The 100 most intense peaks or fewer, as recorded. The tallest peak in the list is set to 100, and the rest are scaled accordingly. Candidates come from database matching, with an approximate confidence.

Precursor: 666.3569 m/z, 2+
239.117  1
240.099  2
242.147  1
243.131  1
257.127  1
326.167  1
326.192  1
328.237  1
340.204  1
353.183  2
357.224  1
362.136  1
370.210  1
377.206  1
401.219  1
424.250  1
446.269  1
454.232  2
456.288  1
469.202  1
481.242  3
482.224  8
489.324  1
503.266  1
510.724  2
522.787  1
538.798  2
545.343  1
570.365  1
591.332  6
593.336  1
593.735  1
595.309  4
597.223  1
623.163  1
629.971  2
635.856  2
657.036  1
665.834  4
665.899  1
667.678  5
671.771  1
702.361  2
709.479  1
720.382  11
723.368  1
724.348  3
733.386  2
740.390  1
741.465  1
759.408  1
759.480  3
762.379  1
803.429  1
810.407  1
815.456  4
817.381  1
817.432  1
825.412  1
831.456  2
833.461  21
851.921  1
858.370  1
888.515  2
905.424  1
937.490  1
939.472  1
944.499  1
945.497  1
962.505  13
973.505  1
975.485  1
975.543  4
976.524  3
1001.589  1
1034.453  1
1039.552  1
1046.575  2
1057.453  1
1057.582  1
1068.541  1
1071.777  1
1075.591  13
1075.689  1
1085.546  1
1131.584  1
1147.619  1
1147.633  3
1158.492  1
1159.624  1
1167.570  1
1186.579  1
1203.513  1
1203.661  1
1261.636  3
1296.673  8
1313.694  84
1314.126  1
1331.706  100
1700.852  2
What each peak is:
y3: 377.21
y4: 591.33
y5: 720.38
y6: 833.46
y7: 962.51
y8: 1075.59
y9: 1203.66
b2: 257.13
b3: 370.21
y5-18: 702.36
y6-18: 815.46
y7-18: 944.50
y7-17: 945.50
y8-18: 1057.58
b2-18: 239.12
b2-17: 240.10
b3-17: 353.18
b4-18: 481.24
b4-17: 482.22
b5-17: 595.31
b6-18: 723.37
b6-17: 724.35
b7-18: 937.49
p: 1331.71
Candidate peptides:
* QQLELEK[+86.0368]ETK - probable
Monoisotopic mass: 1330.6980 Da
Mass error: +0.9 ppm
Bond coverage: 7 of 9
Protein match: Alpha-1-acid glycoprotein 2 (Orm2, P07361)
Taxon: Mus musculus

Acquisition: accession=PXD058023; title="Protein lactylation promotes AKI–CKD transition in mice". The analysed material came from Mus musculus. Protein cleavage by trypsin. Spectra from timsTOF Pro. Where isotope peaks gave a fragment's charge, it was converted to its singly charged m/z.